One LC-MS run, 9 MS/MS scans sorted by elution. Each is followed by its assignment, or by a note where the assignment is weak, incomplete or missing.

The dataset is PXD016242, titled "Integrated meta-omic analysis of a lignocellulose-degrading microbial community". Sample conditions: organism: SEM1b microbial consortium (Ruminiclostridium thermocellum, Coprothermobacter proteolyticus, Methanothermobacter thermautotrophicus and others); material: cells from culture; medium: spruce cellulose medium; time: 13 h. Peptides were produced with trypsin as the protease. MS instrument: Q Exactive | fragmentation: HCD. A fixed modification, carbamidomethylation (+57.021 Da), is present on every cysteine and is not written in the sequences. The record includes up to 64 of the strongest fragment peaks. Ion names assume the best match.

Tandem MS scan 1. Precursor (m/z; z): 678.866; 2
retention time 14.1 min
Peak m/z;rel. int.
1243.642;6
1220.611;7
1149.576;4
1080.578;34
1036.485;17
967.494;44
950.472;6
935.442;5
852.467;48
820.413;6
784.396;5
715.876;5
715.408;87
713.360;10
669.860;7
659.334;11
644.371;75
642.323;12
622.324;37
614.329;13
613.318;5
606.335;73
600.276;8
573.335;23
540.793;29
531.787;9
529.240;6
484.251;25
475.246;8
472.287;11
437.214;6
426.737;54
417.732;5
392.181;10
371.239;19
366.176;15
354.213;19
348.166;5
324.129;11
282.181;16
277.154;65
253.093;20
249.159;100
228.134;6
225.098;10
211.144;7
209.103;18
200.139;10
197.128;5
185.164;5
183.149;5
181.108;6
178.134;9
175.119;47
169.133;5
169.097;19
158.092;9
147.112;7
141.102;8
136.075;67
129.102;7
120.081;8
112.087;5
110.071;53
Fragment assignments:
249.159 a2
644.371 y6
136.075 immonium Y
277.154 b2
110.071 immonium H
175.119 y1
967.494 y9
1080.578 y10
540.793 y10^2
484.251 y9^2
366.176 internal-EHV
324.129 internal-GEH
713.360 b6
531.787 y10-H2O^2
158.092 y1-NH3
475.246 y9-H2O^2
669.860 p-H2O^2
437.214 internal-IGEH
950.472 y9-NH3
112.087 immonium R-NH3
348.166 internal-EHV-H2O
Candidate: YLIGEHVGVDVR
Confidence: about even
Precursor neutral mass: 1355.717 Da

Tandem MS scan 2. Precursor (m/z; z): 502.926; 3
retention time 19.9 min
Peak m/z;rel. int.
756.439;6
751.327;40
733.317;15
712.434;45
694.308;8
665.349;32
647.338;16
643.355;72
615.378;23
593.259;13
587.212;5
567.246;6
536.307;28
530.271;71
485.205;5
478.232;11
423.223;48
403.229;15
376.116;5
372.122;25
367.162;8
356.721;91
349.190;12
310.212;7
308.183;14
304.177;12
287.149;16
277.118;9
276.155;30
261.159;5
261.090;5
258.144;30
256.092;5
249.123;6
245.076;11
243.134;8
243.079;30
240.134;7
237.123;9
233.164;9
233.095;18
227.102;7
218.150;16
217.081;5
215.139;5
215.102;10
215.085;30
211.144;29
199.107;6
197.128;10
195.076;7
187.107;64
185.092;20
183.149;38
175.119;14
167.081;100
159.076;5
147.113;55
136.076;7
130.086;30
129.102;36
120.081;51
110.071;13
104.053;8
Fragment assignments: no assignments
Candidate: no reliable match
Precursor neutral mass: 1505.756 Da

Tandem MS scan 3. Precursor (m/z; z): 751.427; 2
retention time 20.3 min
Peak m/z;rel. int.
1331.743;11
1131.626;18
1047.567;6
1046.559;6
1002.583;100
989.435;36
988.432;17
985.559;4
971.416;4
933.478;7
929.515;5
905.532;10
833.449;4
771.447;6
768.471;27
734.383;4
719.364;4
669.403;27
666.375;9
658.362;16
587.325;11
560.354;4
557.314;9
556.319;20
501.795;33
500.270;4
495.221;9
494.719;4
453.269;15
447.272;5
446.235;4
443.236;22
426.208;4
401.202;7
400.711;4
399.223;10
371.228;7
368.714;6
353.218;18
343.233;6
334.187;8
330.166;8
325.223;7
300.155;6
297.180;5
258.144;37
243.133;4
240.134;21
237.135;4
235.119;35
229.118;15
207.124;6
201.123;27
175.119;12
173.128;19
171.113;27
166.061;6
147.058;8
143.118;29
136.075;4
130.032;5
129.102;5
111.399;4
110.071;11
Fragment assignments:
1002.583 y9
258.144 b3
501.795 y9^2
201.123 b2
240.134 b3-H2O
173.128 a2
1131.626 y10
353.218 b4-H2O
399.223 internal-VGIE
557.314 y10-H2O^2
666.375 b7-H2O
371.228 b4
343.233 a4
300.155 internal-GIE
129.102 y1-H2O
500.270 b5
985.559 y9-NH3
Candidate: TVGIEAIETAIKEK
Confidence: about even
Precursor neutral mass: 1500.839 Da

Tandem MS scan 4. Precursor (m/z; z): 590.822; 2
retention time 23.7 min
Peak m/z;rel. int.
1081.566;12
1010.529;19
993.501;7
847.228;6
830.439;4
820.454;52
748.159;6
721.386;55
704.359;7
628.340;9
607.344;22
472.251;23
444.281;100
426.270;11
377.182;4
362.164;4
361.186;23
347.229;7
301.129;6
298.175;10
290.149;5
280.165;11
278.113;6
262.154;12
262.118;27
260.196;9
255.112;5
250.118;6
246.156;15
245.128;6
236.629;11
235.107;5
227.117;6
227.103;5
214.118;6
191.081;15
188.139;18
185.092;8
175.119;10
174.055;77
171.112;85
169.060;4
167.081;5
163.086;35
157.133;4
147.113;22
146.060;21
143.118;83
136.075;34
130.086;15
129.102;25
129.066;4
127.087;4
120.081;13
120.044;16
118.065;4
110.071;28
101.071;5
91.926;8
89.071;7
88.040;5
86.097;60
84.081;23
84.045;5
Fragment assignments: no assignments
Candidate: none found
Precursor neutral mass: 1179.629 Da

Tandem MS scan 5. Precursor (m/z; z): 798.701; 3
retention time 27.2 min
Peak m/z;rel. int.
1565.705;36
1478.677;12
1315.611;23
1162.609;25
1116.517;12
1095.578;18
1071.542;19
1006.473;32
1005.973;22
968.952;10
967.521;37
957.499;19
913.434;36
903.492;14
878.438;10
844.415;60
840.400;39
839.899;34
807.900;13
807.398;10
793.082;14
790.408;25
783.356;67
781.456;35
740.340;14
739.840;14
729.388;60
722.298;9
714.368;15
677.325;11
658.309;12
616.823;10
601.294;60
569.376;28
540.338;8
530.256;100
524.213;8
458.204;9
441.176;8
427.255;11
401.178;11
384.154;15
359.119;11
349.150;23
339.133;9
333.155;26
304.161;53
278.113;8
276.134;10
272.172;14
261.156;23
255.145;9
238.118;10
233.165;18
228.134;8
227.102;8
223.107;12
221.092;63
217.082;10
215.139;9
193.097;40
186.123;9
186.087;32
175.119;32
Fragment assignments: no assignments
Candidate: none found
Precursor neutral mass: 2393.081 Da

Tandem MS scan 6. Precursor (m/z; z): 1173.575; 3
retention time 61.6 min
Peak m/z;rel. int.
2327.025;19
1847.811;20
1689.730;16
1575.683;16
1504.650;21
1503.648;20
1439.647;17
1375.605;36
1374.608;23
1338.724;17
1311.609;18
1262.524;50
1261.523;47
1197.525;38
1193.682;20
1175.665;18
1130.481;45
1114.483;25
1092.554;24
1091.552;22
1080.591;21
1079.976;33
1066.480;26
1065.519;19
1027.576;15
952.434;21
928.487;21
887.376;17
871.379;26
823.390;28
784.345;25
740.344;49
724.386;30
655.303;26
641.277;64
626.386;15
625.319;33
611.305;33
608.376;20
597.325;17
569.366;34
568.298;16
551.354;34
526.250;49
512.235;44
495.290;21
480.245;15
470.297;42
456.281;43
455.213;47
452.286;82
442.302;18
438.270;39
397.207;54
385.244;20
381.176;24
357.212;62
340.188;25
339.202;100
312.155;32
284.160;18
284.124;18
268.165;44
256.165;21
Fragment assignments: no assignments
Candidate: no reliable match
Precursor neutral mass: 3517.703 Da

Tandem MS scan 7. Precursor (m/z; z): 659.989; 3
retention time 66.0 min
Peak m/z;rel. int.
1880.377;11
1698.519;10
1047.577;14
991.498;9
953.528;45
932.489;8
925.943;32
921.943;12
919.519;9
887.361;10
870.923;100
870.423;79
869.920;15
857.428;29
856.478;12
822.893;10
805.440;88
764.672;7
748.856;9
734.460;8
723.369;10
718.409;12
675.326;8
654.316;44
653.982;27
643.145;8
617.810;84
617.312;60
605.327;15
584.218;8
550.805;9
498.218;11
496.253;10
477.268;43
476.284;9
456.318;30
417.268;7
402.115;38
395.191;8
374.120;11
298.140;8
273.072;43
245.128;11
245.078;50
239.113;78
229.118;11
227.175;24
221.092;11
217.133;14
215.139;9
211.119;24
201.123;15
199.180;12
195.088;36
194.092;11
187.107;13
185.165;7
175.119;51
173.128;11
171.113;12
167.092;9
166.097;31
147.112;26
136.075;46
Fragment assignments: no assignments
Candidate: none found
Precursor neutral mass: 1976.945 Da

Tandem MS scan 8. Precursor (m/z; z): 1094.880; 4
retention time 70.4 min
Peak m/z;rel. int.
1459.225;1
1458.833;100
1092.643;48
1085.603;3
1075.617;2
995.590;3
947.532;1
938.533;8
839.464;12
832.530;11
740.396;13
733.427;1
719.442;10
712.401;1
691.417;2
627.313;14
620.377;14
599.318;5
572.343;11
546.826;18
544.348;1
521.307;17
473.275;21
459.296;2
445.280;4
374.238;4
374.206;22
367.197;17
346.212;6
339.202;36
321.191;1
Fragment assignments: no assignments
Candidate: no peptide assigned
Precursor neutral mass: 4375.491 Da

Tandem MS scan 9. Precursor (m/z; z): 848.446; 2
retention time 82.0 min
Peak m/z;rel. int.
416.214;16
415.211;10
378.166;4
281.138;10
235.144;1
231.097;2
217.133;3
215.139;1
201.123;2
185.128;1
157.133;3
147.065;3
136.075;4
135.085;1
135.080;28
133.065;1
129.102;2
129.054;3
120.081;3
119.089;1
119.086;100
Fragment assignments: no assignments
Candidate: unknown
Precursor neutral mass: 1694.877 Da